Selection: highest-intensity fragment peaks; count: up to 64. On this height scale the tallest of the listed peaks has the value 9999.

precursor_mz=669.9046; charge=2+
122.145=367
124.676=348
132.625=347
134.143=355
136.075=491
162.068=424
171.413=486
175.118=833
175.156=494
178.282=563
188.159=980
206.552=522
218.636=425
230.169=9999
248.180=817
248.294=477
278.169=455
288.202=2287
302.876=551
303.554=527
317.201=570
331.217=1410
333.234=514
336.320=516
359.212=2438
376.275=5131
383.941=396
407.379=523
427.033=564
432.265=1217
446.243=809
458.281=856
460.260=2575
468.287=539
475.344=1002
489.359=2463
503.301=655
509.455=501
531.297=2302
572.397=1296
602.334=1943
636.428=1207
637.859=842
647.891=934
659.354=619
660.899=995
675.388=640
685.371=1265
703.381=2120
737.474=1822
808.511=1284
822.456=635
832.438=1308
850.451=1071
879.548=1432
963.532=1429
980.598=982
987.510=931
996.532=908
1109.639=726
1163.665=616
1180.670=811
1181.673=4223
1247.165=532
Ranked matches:
#1 [+229.1629]-ETAATFLK[+229.1629] - secure, 99%
Modified residues: a TMT 6/10/11-plex tag on the N-terminus and a TMT 6/10/11-plex tag on K8; Calculated mass: 1337.7960 Da; Precursor mass error: -1.0 ppm; Explained intensity: 60%; Cleavages seen: 7 of 7; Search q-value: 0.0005; From protein: Nuclear protein localization protein 4 homolog (Nploc4, P60670); Order not fixed by the main ion series: none
Fragment ions: cleaved tag (230.169) | a1 (331.217) | b1 (359.212) | y1 (376.275) | a2 (432.265) | b2 (460.260) | y2 (489.359) | a3 (503.301) | b3 (531.297) | b4 (602.334) | y3 (636.428) | p-H2O++ (660.899) | a5 (675.388) | b5-H2O (685.371) | b5 (703.381) | y4 (737.474) | y5 (808.511) | a6 (822.456) | b6-H2O (832.438) | b6 (850.451) | y6 (879.548) | b7 (963.532) | y7 (980.598)

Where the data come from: Sample organism: Mus musculus. Recorded for this sample: strain: C57BL/6J; genotype: wild type. Protease: trypsin. Acquired on Orbitrap Fusion Lumos.